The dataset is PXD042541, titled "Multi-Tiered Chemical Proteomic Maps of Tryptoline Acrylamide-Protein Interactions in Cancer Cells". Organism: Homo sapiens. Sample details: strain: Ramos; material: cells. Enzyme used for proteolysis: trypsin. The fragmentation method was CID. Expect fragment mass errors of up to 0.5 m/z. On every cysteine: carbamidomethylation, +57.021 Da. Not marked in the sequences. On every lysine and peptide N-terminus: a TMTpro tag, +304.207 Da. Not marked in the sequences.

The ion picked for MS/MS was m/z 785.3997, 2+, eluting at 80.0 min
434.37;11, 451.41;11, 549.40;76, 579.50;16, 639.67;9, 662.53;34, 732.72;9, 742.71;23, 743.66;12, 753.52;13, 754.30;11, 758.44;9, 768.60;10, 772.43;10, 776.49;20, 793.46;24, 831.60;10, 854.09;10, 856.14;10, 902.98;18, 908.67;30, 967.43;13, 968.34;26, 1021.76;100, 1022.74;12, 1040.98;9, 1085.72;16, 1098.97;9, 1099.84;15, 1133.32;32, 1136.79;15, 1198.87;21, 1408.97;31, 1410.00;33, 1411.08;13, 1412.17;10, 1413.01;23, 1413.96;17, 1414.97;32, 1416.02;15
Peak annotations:
* 908.67 = y6
* 1021.76 = y7
* 1136.79 = y8
* 434.37 = b1
* 549.40 = b2
* 662.53 = b3
* 1085.72 = b6
* 776.49 = p-H2O++
* 1022.74 = y7 13C
Candidates:
* EDIPYYFYR (95%)
Monoisotopic mass: 1568.7836 Da | Precursor error: +0.8 ppm | Cleavages seen: 4 of 8 | From protein: Polyunsaturated fatty acid 5-lipoxygenase (ALOX5, P09917) | Species: Homo sapiens